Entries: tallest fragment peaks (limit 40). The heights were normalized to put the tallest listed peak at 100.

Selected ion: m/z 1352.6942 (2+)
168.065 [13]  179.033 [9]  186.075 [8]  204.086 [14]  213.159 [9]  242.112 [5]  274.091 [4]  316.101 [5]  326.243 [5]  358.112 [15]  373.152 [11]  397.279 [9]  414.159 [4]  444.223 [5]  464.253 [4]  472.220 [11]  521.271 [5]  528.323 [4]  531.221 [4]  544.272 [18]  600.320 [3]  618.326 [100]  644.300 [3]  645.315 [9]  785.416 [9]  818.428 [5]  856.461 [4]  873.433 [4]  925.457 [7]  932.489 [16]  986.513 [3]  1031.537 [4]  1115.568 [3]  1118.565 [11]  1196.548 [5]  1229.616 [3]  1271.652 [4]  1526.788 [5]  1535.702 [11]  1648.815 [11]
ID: VLIAMQEASLLC(cam)EQSVNSLPGSMVK (secure)
Formula: C115H198N30O38S3
Share of listed intensity explained: 65%
Backbone bonds with an ion: 15 of 24
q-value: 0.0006
Specificity: one end was not made by the enzyme
Residues whose order the peaks leave open: V1-L2, Q6-E7, S9-L10, C12-Q14, S18-L19, S22-K25
Peak annotations: b2 213.159, PGS internal 242.112, b3 326.243, PGSM internal 373.152, b4 397.279, IAMQ internal 444.223, y4 464.253, PGSMV internal 472.220, y5 521.271, b5 528.323, LC(cam)EQ internal 531.221, y6-H2O 600.320, y6 618.326, b7 785.416, y8 818.428, b8 856.461, y9 932.489, y10 1031.537, y11 1118.565, y12-NH3 1229.616, y14 1535.702, y15 1648.815

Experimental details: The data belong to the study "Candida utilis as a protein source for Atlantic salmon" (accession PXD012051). Species: Salmo salar. Experimental condition: material: blood plasma. Protease used: trypsin. The mass spectrometer was Q Exactive.